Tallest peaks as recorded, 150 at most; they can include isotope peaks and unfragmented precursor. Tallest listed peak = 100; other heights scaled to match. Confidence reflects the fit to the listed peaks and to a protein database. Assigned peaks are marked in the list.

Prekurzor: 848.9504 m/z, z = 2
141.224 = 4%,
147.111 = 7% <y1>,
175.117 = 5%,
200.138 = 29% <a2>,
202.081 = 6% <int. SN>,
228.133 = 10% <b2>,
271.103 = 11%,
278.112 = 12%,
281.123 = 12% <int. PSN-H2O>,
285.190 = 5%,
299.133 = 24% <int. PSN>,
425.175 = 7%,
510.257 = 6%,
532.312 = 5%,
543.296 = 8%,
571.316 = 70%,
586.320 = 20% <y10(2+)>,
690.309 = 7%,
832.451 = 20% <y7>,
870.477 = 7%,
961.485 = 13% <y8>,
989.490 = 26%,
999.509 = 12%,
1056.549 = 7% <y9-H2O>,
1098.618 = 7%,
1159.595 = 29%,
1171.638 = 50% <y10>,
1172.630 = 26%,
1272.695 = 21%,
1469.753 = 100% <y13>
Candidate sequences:
  NLPSNPLEFNPDVLK (high, 90%)
Calculated monoisotopic mass: 1695.8832 Da
Error: +1.8 ppm
Explained intensity: 52%
Backbone bonds with an ion: 5 of 14
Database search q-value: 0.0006
Measured neutral mass: 1695.886 Da

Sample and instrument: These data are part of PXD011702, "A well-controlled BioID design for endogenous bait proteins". Taxon: Homo sapiens. The study develops a BioID proximity-labelling design for endogenous p53 in which a T2A-BirA* module is knocked into the TP53 locus and a base editor converts T2A cleavage into a p53-BirA* fusion, giving isogenic control and bait populations. Endogenous-design samples are compared with forced overexpression of p53-BirA* and parental controls by label-free quantification after doxorubicin treatment, in biological triplicate. Sample conditions: strain: HCT116; material: cells; treatment: doxorubicin and biotin; dose: doxorubicin 1 µM; biotin 50 µM; time: 24 h; medium: McCoy's 5A with dialyzed FBS; extract: streptavidin enrichment of biotinylated proteins. The digest was prepared with trypsin. Acquired on Q Exactive. Where isotope peaks gave a fragment's charge, it was converted to its singly charged m/z.